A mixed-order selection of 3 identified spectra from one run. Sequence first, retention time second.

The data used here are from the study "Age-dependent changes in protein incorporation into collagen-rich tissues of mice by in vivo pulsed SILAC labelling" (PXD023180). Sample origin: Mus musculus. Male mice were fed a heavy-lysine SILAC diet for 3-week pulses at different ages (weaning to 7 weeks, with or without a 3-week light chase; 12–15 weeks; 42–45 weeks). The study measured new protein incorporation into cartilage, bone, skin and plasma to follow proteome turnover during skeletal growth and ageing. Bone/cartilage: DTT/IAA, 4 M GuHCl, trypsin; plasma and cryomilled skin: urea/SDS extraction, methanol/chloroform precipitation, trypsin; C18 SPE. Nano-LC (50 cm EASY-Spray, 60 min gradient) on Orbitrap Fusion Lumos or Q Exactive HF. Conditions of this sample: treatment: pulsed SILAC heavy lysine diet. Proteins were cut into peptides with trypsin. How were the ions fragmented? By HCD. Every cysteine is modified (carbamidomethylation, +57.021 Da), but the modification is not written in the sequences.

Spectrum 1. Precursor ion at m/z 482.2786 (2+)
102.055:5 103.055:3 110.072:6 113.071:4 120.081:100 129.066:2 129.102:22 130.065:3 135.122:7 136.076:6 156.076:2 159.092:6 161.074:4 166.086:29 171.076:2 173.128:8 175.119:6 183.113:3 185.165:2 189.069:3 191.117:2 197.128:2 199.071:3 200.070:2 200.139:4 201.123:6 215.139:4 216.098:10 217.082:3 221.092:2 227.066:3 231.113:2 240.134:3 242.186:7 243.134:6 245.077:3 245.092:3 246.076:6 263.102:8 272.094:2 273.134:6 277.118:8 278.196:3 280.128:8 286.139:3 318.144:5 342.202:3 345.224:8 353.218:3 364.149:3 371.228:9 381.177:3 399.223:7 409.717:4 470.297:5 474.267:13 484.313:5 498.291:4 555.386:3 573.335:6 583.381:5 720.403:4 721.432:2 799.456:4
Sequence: LKEIVTNF, probability 99%
Annotation:
102.055 5 imm(E)
103.055 3 ?
110.072 6 ?
113.071 4 ?
120.081 100 imm(F)
129.066 2 ?
129.102 22 ?
130.065 3 ?
135.122 7 ?
136.076 6 ?
156.076 2 ?
159.092 6 ?
161.074 4 ?
166.086 29 y1
171.076 2 ?
173.128 8 internal VT-CO
175.119 6 ?
183.113 3 internal VT-H2O
185.165 2 ?
189.069 3 ?
191.117 2 ?
197.128 2 ?
199.071 3 ?
200.070 2 ?
200.139 4 ?
201.123 6 internal VT
215.139 4 internal EI-CO
216.098 10 internal TN
217.082 3 ?
221.092 2 ?
227.066 3 ?
231.113 2 ?
240.134 3 ?
242.186 7 b2
243.134 6 internal EI
245.077 3 ?
245.092 3 ?
246.076 6 ?
263.102 8 y2-NH3
272.094 2 ?
273.134 6 ?
277.118 8 ?
278.196 3 ?
280.128 8 y2
286.139 3 ?
318.144 5 ?
342.202 3 internal EIV
345.224 8 ?
353.218 3 b3-H2O
364.149 3 y3-NH3
371.228 9 b3
381.177 3 y3
399.223 7 ?
409.717 4 ?
470.297 5 internal KEIV
474.267 13 ?
484.313 5 b4
498.291 4 ?
555.386 3 a5
573.335 6 ?
583.381 5 b5
720.403 4 ?
721.432 2 ?
799.456 4 ?
Eluted at 42.0 min

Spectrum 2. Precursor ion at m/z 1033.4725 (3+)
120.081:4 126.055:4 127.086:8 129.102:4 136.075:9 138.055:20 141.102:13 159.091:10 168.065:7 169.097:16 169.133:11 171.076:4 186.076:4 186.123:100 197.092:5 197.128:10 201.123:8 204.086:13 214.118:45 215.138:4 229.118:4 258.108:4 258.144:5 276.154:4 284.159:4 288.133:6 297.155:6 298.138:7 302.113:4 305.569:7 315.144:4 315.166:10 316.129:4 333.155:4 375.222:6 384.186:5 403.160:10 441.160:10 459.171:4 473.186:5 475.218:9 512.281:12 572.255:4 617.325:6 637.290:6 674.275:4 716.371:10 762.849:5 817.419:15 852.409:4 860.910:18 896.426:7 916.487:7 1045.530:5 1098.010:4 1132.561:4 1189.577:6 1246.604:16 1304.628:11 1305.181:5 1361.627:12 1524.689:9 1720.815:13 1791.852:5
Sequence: NVTSDGMSLTWDAPVYDGGSEVTGFHVEK, probability 99%
Annotation:
120.081 4 imm(F)
126.055 4 ?
127.086 8 ?
129.102 4 y1-H2O
136.075 9 imm(Y)
138.055 20 ?
141.102 13 internal AP-CO
159.091 10 imm(W)
168.065 7 ?
169.097 16 internal AP
169.133 11 internal PV-CO
171.076 4 ?
186.076 4 ?
186.123 100 a2
197.092 5 b2-NH3
197.128 10 internal PV
201.123 8 internal VT
204.086 13 ?
214.118 45 b2
215.138 4 internal LT
229.118 4 internal EV
258.108 4 ?
258.144 5 y2-H2O
276.154 4 y2
284.159 4 ?
288.133 6 internal TW
297.155 6 b3-H2O
298.138 7 b3-NH3
302.113 4 internal WD
305.569 7 ?
315.144 4 ?
315.166 10 b3
316.129 4 ?
333.155 4 ?
375.222 6 y3
384.186 5 b4-H2O
403.160 10 internal TWD
441.160 10 ?
459.171 4 ?
473.186 5 ?
475.218 9 internal PVYD
512.281 12 y4
572.255 4 ?
617.325 6 ?
637.290 6 ?
674.275 4 ?
716.371 10 y6
762.849 5 y14²⁺
817.419 15 y7
852.409 4 ?
860.910 18 y16²⁺
896.426 7 y17²⁺
916.487 7 y8
1045.530 5 y9
1098.010 4 ?
1132.561 4 y10
1189.577 6 y11
1246.604 16 y12
1304.628 11 ?
1305.181 5 ?
1361.627 12 y13
1524.689 9 y14
1720.815 13 y16
1791.852 5 y17
Eluted at 57.0 min

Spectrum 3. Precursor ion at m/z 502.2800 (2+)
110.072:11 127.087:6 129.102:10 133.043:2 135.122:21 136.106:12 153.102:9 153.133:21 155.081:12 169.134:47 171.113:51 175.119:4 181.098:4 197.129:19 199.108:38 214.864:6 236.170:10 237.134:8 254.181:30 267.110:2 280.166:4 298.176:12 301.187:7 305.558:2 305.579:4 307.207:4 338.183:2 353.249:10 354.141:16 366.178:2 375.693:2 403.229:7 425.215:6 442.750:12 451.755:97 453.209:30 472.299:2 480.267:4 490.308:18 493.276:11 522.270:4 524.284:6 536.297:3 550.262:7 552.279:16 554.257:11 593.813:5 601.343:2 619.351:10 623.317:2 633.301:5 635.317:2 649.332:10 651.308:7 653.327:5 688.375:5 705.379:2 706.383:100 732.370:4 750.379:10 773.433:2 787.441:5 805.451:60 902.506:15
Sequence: TPVSEHVTK(+6), probability 99%
Annotation:
110.072 11 imm(H)
127.087 6 ?
129.102 10 ?
133.043 2 ?
135.122 21 y1-H2O
136.106 12 y1-NH3
153.102 9 ?
153.133 21 y1
155.081 12 ?
169.134 47 internal PV-CO
171.113 51 a2
175.119 4 ?
181.098 4 b2-H2O
197.129 19 internal PV
199.108 38 b2
214.864 6 ?
236.170 10 y2-H2O
237.134 8 internal HV
254.181 30 y2
267.110 2 internal EH
280.166 4 b3-H2O
298.176 12 b3
301.187 7 ?
305.558 2 ?
305.579 4 ?
307.207 4 ?
338.183 2 internal HVT
353.249 10 y3
354.141 16 internal SEH
366.178 2 internal EHV
375.693 2 b7²⁺
403.229 7 y7²⁺
425.215 6 ?
442.750 12 y8-H2O²⁺
451.755 97 y8²⁺
453.209 30 internal VSEH
472.299 2 y4-H2O
480.267 4 ?
490.308 18 y4
493.276 11 parent-H2O²⁺
522.270 4 ?
524.284 6 ?
536.297 3 ?
550.262 7 internal PVSEH
552.279 16 ?
554.257 11 ?
593.813 5 ?
601.343 2 y5-H2O
619.351 10 y5
623.317 2 a6
633.301 5 b6-H2O
635.317 2 ?
649.332 10 internal PVSEHV
651.308 7 b6
653.327 5 ?
688.375 5 y6-H2O
705.379 2 ?
706.383 100 y6
732.370 4 b7-H2O
750.379 10 b7
773.433 2 ?
787.441 5 y7-H2O
805.451 60 y7
902.506 15 y8
Eluted at 21.6 min